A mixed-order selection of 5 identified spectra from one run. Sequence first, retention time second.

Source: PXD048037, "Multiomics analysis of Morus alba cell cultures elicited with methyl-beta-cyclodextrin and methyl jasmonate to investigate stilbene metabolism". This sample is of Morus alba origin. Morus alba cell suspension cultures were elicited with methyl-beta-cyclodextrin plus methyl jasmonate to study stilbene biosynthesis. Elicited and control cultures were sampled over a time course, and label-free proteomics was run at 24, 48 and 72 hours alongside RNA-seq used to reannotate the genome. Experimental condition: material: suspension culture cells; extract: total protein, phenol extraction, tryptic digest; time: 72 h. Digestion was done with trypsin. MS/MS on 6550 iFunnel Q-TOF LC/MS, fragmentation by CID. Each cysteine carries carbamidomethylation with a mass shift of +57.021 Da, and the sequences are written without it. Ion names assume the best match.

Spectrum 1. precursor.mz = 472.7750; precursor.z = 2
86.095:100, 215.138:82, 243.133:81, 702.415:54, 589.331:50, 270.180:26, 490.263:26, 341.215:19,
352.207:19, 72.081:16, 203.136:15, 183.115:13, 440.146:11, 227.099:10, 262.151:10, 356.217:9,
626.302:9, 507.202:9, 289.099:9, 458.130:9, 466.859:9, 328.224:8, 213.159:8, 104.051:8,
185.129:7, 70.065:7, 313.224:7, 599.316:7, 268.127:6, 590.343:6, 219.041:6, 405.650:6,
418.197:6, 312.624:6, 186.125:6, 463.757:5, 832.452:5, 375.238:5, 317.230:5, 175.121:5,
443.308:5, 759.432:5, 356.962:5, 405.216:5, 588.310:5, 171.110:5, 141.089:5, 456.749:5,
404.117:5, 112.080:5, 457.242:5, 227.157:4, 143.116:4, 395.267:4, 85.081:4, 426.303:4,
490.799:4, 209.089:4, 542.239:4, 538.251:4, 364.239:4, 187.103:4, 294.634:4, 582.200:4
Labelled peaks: {"72.081": "Imm-V", "86.095": "Imm-L/I", "175.121": "y1+", "213.159": "IV internal", "215.138": "a2+", "243.133": "b2+", "262.151": "y2+", "328.224": "a3+", "356.217": "b3+", "375.238": "y3+", "490.263": "y4+", "589.331": "y5+", "702.415": "y6+"}
Best hit: LEIVDLSR, probability 0.99
Recorded at 52.2 min

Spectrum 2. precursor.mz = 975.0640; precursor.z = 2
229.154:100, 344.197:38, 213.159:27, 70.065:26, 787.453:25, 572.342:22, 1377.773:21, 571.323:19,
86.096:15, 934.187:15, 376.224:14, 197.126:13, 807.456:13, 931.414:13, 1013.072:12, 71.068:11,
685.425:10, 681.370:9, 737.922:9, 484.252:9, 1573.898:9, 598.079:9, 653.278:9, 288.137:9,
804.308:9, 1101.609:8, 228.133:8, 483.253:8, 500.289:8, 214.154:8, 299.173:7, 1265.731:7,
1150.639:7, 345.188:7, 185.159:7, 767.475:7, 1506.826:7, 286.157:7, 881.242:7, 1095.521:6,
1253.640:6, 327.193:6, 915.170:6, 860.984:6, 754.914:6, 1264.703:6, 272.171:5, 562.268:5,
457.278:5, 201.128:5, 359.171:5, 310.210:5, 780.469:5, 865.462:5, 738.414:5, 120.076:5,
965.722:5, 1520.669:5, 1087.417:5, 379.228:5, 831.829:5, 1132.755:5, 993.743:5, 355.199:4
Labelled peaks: {"70.065": "Imm-P", "86.096": "Imm-L/I", "213.159": "b2+", "228.133": "VGA internal", "229.154": "y2+", "288.137": "MVG internal", "310.210": "LPV internal", "344.197": "b3+", "355.199": "PEK internal", "359.171": "MVGA internal", "376.224": "y3+", "457.278": "y4-H2O+", "500.289": "b5+", "571.323": "b6+", "572.342": "y5+", "685.425": "y6+", "737.922": "b14++", "787.453": "b15++", "860.984": "b16++", "1264.703": "b12+", "1377.773": "b13+", "1573.898": "b15+"}
Best hit: LVMVGAPEKPLELPVFPL, probability 0.99
Recorded at 107.2 min

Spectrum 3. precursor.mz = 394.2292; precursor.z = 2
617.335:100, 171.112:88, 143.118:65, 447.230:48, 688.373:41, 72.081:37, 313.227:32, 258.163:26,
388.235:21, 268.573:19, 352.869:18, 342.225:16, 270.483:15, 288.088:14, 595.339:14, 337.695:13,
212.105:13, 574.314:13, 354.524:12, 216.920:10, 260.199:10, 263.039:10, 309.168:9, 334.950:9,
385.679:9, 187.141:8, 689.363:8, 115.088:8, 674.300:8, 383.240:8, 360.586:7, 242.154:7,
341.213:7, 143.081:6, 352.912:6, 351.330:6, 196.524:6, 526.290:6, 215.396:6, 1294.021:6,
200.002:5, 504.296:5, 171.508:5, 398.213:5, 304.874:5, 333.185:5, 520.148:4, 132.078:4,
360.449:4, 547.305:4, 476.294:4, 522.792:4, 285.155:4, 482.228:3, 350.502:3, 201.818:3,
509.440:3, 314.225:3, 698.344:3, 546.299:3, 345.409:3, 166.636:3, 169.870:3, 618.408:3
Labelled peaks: {"72.081": "Imm-V", "143.081": "AA internal", "143.118": "a2+", "171.112": "b2+", "242.154": "b3+", "285.155": "AVN internal", "309.168": "y6++", "333.185": "y3+", "341.213": "b4+", "447.230": "y4+", "526.290": "b6+", "546.299": "y5+", "617.335": "y6+", "688.373": "y7+"}
Best hit: VAAVNASR, probability 0.90
Recorded at 7.8 min

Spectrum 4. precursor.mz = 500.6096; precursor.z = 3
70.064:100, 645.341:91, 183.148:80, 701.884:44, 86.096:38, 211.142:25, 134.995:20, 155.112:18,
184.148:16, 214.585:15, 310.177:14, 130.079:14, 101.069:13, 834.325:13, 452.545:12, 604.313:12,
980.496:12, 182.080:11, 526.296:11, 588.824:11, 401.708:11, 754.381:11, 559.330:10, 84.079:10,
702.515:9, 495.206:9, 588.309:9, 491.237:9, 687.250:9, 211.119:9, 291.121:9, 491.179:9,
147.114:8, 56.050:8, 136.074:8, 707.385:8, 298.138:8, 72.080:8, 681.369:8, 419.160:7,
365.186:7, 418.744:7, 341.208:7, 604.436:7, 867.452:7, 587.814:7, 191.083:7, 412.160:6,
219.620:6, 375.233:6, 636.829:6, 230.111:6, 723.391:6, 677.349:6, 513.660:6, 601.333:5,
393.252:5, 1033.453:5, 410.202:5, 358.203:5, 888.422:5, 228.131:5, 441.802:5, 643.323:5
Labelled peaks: {"70.064": "Imm-P", "86.096": "Imm-L/I", "136.074": "Imm-Y", "147.114": "y1+", "183.148": "a2+", "211.142": "b2+", "310.177": "y2+", "418.744": "b7++", "588.309": "y9++", "636.829": "y10-NH3++", "645.341": "y10++", "677.349": "b11++", "701.884": "y11++"}
Best hit: PINLQNRPAWYK, probability 0.95
Recorded at 61.7 min

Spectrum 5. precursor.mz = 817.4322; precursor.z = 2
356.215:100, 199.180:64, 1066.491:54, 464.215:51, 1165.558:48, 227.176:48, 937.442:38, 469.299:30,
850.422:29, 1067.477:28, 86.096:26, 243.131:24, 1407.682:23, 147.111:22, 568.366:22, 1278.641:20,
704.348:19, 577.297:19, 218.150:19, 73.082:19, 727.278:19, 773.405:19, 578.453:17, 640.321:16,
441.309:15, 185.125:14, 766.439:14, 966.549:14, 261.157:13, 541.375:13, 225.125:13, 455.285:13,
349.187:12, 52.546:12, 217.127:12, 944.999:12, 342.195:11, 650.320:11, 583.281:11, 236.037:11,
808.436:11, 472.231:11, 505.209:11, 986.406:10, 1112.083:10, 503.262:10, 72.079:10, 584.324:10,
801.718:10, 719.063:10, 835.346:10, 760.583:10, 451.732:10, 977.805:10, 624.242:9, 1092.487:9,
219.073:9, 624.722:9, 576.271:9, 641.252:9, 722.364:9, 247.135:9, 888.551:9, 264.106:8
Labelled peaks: {"72.079": "Imm-V", "86.096": "Imm-L/I", "147.111": "y1+", "199.180": "a2+", "218.150": "y2+", "227.176": "b2+", "243.131": "LQ(deam) internal", "349.187": "y3+", "356.215": "b3+", "455.285": "LQ(deam)LV internal", "464.215": "y4+", "469.299": "b4+", "568.366": "b5+", "577.297": "y5+", "583.281": "y10++", "704.348": "y12++", "766.439": "b7-H2O+", "808.436": "prec-H2O++", "850.422": "y7+", "937.442": "y8+", "1066.491": "y9+", "1165.558": "y10+", "1278.641": "y11+", "1407.682": "y12+"}
Best hit: ILQ(deam)LVESCIIDMAK, probability 0.99
Recorded at 89.2 min